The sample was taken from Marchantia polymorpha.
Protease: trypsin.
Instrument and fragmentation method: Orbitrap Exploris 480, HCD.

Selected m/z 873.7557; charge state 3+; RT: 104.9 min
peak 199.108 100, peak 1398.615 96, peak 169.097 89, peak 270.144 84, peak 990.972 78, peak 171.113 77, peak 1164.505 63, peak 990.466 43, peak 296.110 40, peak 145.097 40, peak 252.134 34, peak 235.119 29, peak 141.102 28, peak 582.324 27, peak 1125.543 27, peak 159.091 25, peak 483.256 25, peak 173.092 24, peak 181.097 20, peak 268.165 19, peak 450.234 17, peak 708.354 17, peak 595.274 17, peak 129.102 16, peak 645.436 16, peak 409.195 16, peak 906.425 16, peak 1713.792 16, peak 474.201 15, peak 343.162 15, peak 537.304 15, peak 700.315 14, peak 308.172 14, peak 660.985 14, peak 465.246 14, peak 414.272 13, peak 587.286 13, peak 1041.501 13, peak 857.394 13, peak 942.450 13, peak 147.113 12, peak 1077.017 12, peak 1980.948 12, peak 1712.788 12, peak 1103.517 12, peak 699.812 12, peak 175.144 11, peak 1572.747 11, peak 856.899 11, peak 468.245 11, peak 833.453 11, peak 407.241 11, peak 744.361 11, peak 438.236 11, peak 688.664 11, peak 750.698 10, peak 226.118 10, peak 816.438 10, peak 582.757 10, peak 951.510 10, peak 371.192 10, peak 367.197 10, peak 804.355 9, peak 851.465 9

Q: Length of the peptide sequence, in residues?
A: The peptide has 25 residues.

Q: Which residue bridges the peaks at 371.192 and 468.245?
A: The observed gap, 97.053, agrees with the residue mass of proline (P), 97.053.

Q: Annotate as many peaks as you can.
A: 147.11 [y1]; 296.11 [y2]; 409.20 [y3]; 595.27 [y4]; 708.35 [y5]; 1164.51 [y9]; 582.76 [y9++]; 1398.62 [y11]; 699.81 [y11++]; 1712.79 [y15]; 856.90 [y15++]; 906.43 [y16++]; 990.47 [y18++]; 173.09 [b2]; 270.14 [b3]; 371.19 [b4]; 468.25 [b5]; 129.10 [y1-H2O]; 252.13 [b3-H2O]; 450.23 [b5-H2O]; 145.10 [a2]; 141.10 [internal AP-CO]; 169.10 [internal AP]; 171.11 [internal AV]; 181.10 [internal PT-H2O]; 199.11 [internal PT]; 235.12 [internal PH]; 268.17 [internal PAV]; 367.20 [internal APTP]; 438.24 [internal PATPA]; 483.26 [internal PAVGSA]; 537.30 [internal PATPAV]; 159.09 [Imm-W]; 700.32 [y11++ isotope]; 857.39 [y15++ isotope]; 990.97 [y18++ isotope]; 1713.79 [y15 isotope]

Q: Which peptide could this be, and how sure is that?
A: TAPTPATPAVGSAVPHPDEDIWIC[Methylthio]K
ID confidence: almost certain

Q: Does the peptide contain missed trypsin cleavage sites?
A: There are none.

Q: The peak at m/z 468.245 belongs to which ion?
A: m/z 468.245 corresponds to b5, i.e. the first 5 residues (TAPTP), charge 1+.